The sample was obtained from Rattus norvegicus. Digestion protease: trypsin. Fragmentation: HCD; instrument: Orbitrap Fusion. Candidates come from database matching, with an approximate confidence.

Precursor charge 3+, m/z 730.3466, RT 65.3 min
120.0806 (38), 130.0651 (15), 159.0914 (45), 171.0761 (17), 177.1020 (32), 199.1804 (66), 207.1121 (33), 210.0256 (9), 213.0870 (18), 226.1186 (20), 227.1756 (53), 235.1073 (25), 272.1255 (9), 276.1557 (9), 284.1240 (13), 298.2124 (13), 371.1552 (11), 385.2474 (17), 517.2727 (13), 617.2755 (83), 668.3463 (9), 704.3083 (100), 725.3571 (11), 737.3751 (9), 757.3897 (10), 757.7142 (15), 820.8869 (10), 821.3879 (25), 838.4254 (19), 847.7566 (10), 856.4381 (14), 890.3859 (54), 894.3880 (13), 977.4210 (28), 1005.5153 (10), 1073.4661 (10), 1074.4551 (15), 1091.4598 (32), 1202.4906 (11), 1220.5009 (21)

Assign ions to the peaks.
ion	m/z
y2	276.1557
y5	617.2755
y6	704.3083
y7	890.3859
y8	977.4210
y9	1091.4598
y10	1220.5009
b2	227.1756
b3	298.2124
b4	385.2474
b9	856.4381
y10-H2O	1202.4906
y16-NH3++	894.3880
b8-H2O	737.3751
b9-H2O	838.4254
a2	199.1804
PD internal	213.0870
PDA internal	284.1240
ASPD internal	371.1552
imm(W)	159.0914

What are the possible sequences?
LLASPDASTLENSWSPDEEK
Chance of being right: 99%

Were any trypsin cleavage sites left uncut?
No, none.

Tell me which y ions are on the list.
y2, y5, y6, y7, y8, y9 and y10.